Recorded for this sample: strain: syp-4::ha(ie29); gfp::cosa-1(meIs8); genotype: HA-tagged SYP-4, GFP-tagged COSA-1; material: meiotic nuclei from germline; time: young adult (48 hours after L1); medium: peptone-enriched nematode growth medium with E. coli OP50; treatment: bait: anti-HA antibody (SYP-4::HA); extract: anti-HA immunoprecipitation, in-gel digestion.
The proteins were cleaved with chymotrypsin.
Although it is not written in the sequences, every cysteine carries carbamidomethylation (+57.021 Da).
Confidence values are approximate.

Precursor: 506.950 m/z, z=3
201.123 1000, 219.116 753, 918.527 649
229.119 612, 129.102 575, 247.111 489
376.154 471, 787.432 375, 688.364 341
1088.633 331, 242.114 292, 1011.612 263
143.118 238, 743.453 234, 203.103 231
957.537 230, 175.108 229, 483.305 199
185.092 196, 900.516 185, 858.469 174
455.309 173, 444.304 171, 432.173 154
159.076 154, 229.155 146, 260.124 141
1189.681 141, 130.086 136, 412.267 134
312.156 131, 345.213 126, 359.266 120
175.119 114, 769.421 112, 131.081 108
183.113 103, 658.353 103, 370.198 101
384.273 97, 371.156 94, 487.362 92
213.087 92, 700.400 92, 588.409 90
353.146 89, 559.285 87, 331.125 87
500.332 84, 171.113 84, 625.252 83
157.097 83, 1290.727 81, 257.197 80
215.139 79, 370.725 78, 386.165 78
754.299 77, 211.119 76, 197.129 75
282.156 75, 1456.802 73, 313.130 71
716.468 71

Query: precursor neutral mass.
1517.828 Da, i.e. (m/z − 1.00728) × 3.

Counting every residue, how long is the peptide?
A total of 14 residues.

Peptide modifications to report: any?
No.

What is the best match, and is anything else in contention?
VETTGISDQTKKVL, probability 99%

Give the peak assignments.
359.266 y3; 487.362 y4; 588.409 y5; 716.468 y6; 918.527 y8; 1088.633 y10; 1189.681 y11; 1290.727 y12; 229.119 b2; 900.516 y8-18; 312.156 b3-18; 201.123 a2; 242.114 internal-TTG-18; 260.124 internal-TTG; 331.125 internal-SDQ; 432.173 internal-SDQT

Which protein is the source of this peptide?
Mitochondrial import receptor subunit tomm-70 (tomm-70, Q02335), residues 2 to 15.

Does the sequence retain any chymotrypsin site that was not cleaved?
Count: 0.

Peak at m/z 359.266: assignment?
The peak at m/z 359.266 comes from y3, that is, the last 3 residues (KVL), charge 1+.

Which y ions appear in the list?
y3, y4, y5, y6, y8, y10, y11 and y12.